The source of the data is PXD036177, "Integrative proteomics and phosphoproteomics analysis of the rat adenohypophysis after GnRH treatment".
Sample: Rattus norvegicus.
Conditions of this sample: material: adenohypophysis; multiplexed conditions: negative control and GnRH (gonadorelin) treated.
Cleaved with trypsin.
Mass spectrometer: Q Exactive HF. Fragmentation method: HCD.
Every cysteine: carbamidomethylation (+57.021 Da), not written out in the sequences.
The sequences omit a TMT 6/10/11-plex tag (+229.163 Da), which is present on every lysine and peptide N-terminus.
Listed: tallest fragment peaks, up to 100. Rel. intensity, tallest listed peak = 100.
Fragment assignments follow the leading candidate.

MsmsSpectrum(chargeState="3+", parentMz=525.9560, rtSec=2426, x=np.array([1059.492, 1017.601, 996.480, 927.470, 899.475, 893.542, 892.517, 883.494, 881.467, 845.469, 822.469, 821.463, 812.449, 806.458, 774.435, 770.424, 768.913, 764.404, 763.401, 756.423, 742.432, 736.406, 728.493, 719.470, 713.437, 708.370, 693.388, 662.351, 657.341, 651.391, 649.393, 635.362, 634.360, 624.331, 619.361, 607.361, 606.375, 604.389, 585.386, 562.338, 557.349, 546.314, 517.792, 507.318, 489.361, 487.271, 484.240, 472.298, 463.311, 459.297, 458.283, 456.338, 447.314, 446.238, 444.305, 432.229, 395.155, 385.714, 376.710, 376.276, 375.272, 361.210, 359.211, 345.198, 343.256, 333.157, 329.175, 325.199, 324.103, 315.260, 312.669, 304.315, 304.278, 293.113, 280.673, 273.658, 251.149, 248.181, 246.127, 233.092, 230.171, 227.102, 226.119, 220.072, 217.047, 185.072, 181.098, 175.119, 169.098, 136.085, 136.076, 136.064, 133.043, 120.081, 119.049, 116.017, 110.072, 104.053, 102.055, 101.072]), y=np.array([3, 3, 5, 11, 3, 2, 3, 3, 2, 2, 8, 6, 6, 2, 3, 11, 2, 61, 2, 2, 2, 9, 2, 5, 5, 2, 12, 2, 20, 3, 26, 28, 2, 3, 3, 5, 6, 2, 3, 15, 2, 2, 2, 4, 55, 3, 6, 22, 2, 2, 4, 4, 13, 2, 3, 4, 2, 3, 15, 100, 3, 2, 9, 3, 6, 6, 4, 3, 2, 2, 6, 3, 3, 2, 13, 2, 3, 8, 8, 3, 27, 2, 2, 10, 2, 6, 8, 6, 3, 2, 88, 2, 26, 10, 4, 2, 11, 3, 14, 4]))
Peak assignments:
  102.055 E immonium
  133.043 C(cam) immonium
  136.076 Y immonium
  230.171 tag ion
  293.113 int(YE)
  324.103 int(YC)
  325.199 y3(2+)
  359.211 b1
  376.276 y1
  444.305 a2
  472.298 b2
  489.361 y2
  607.361 a3
  635.362 b3
  649.393 y3
  736.406 a4
  764.404 b4
  812.449 y4
  899.475 a5
  927.470 b5
Ranked matches:
1) ELYEYCIK [99%]
Mods: only the fixed ones | Chemical formula: C67[13C]8H116N12[15N]2O20S | Monoisotopic mass: 1574.8420 Da | Precursor error: +2.6 ppm | Matched intensity: 58% | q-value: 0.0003 | Source protein: Protein BUD31 homolog (Bud31, O70454) | Position in protein: 73-80 | Stretches of unproven order: none